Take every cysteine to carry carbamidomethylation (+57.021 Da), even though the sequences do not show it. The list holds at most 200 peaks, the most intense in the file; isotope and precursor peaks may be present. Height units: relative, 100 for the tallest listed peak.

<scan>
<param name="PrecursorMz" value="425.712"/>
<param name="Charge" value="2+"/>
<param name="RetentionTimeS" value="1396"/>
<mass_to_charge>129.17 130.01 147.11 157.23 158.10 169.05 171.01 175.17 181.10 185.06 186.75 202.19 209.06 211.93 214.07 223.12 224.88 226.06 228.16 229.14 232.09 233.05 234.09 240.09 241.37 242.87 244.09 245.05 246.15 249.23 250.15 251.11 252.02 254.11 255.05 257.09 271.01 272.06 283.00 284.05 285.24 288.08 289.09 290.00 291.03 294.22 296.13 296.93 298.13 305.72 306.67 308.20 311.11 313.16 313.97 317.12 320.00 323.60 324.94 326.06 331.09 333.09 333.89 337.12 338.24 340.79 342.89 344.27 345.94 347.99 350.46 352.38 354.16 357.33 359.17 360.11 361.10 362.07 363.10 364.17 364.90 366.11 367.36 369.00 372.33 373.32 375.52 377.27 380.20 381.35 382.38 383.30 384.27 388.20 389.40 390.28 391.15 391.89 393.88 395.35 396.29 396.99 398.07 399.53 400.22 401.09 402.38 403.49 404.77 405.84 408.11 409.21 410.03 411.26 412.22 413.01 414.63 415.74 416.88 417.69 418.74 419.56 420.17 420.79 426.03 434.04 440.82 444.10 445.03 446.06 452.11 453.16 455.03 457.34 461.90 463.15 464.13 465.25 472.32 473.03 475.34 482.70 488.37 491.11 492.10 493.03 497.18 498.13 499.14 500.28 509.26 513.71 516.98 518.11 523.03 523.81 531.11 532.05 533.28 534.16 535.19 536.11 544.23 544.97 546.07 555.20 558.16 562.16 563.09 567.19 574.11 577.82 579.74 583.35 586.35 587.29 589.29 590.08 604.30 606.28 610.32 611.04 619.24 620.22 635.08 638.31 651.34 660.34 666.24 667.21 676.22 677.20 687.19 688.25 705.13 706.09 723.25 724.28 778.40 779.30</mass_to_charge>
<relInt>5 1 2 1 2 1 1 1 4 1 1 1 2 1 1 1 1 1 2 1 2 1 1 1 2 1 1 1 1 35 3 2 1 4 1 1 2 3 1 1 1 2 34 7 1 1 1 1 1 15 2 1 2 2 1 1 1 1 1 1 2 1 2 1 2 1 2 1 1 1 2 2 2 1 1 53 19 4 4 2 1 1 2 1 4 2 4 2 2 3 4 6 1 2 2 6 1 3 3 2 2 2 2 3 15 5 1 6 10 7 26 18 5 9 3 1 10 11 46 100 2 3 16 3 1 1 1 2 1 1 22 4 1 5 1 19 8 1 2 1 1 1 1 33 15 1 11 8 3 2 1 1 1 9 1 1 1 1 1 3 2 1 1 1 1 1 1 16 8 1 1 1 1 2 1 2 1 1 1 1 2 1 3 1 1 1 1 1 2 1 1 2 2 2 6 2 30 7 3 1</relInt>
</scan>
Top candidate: [Gln->pyro-Glu]-QELHAGGR - very strong
Modified residues: cyclisation to pyroglutamate on the N-terminus | Calculated monoisotopic mass: 849.4093 Da | Matched intensity: 44% | Cleavages seen: 5 of 7 | Protein's organism: Escherichia coli
Identified fragments: 232.09 y2, 289.09 y3, 360.11 y4, 497.18 y5, 249.23 y5²⁺, 305.72 y6²⁺, 354.16 b3, 491.11 b4, 562.16 b5, 619.24 b6, 272.06 y3-NH3, 463.15 a4, 534.16 a5, 416.88 parent-H2O²⁺, 417.69 parent-NH3²⁺, 361.10 y4 iso1, 563.09 b5 iso1, 620.22 b6 iso1

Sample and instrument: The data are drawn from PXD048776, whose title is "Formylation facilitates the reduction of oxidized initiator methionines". Organism: Escherichia coli. The sample: method: C18 nanoLC, Orbitrap Fusion Lumos, positive mode, DDA CID. The digesting enzyme was trypsin. Fragmentation was carried out by CID. Low-resolution MS/MS; allow 0.5 m/z on fragment masses.